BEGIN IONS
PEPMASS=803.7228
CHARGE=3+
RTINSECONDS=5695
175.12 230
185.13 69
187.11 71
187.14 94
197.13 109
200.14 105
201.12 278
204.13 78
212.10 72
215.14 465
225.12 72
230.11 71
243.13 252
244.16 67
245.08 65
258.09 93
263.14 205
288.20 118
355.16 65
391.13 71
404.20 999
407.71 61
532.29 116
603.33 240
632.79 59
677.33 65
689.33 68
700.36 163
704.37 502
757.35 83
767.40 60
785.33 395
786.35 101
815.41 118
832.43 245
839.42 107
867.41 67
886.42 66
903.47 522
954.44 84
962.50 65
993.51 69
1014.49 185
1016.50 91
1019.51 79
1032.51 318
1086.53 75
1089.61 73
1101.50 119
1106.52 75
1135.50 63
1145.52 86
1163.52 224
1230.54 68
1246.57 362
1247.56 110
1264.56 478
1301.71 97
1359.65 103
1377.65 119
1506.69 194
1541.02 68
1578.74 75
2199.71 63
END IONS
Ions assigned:
* 404.20 = y(3)
* 532.29 = y(4)
* 603.33 = y(5)
* 704.37 = y(6)
* 832.43 = y(7)
* 903.47 = y(8)
* 1032.51 = y(9)
* 1019.51 = y(17)++
* 243.13 = b(2)
* 1163.52 = b(9)
* 1264.56 = b(10)
* 632.79 = b(10)++
* 1377.65 = b(11)
* 689.33 = b(11)++
* 1506.69 = b(12)
* 815.41 = y(7)-NH3
* 407.71 = y(7)-H2O++
* 225.12 = b(2)-H2O
* 867.41 = b(7)-H2O
* 1145.52 = b(9)-H2O
* 1359.65 = b(11)-H2O
* 215.14 = a(2)
* 200.14 = internal AK
* 212.10 = internal QT-H2O
* 230.11 = internal QT
* 245.08 = internal ED
* 258.09 = internal PC[Carbamidomethyl]
Match: ELEDLREYDTLEAQTAKPC[Carbamidomethyl]K
Confidence: almost certain
Not ruled out: none
Modifications: carbamidomethylation on C19
Formula: C102H165N27O38S
Precursor error: -2.6 ppm
Share of listed intensity explained: 58%
Cleavages seen: 11 of 19
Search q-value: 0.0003
Organism: Mus musculus

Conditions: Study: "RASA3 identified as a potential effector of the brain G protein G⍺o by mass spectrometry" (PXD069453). Sample organism: Mus musculus. Recorded for this sample: material: whole brain lysate immunoprecipitate; treatment: anti-Gαo IP, GDP; dose: 100 µM nucleotide; extract: gel plug in-gel tryptic digest. Enzyme: trypsin. These are HCD spectra acquired on Q Exactive Plus.